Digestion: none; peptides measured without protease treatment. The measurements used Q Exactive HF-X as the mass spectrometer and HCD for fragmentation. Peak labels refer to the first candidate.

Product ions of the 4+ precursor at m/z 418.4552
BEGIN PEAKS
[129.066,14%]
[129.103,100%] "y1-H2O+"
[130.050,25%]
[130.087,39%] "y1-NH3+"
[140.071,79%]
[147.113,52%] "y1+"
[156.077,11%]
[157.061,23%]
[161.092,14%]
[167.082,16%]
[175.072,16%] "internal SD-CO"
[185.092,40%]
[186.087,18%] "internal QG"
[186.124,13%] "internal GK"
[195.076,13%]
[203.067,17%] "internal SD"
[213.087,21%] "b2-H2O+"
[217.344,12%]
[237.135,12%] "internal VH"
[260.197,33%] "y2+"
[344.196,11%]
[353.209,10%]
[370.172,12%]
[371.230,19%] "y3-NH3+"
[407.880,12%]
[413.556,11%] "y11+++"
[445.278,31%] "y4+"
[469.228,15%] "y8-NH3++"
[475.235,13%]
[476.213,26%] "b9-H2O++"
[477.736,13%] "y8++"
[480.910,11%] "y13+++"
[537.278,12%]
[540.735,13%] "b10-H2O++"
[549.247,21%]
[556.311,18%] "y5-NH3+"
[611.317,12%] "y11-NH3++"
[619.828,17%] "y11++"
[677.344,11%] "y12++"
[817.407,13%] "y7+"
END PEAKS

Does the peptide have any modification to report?
No, none to report.

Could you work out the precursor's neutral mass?
Computed: 1669.792 Da. Method: (m/z − 1.00728) × 4.

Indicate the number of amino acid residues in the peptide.
Number of residues: 15.

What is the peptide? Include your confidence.
ETSDGKVHDEQGQLK - 99%

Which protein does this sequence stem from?
Uncharacterized protein (HERILL_LOCUS6160, A0A7R8UMF6), residues 45 to 59.